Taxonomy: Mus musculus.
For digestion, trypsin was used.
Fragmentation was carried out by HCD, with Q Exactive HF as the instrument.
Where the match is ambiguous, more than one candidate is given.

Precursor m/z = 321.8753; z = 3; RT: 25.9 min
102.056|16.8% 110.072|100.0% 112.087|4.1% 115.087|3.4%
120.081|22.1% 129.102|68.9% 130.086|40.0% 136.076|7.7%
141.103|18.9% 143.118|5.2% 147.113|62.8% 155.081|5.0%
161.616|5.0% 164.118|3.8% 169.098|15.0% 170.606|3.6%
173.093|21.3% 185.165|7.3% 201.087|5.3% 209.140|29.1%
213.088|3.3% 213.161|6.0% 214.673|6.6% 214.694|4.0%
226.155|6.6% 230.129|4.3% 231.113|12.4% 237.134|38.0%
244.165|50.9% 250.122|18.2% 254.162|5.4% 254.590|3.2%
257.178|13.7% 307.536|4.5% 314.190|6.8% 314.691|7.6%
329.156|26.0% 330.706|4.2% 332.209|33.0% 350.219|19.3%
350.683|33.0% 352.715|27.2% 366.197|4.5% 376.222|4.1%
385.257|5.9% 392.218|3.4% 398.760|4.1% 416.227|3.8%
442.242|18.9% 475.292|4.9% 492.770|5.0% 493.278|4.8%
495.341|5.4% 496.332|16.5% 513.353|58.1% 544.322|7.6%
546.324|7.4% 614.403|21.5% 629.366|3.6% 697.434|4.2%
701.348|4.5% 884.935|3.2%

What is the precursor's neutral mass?
Multiplying (m/z − 1.00728) by 3 gives a neutral mass of 962.604 Da.

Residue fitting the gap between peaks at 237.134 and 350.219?
Measured gap 113.085 versus residue mass 113.084: a match to leucine or isoleucine (L/I).

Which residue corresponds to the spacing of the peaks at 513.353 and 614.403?
It works out to 101.050, which fits threonine (T) (residue mass 101.048).

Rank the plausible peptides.
1) HVLTPRIK, fairly high

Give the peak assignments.
imm. H = 110.072 | imm. R-NH3 = 112.087 | y1-H2O = 129.102 | y1-NH3 = 130.086 | y1 = 147.113 | int(VL-CO) = 185.165 | a2 = 209.140 | int(VL) = 213.161 | b2 = 237.134 | int(PR) = 254.162 | y4++ = 257.178 | b3-H2O = 332.209 | b3 = 350.219 | b6++ = 352.715 | y4-H2O = 495.341 | y4-NH3 = 496.332 | y4 = 513.353 | y5 = 614.403

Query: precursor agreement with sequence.
Calc. m/z 321.8748, error +1.6 ppm.

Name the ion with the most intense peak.
The peak at m/z 110.072 is imm. H: the immonium ion of histidine.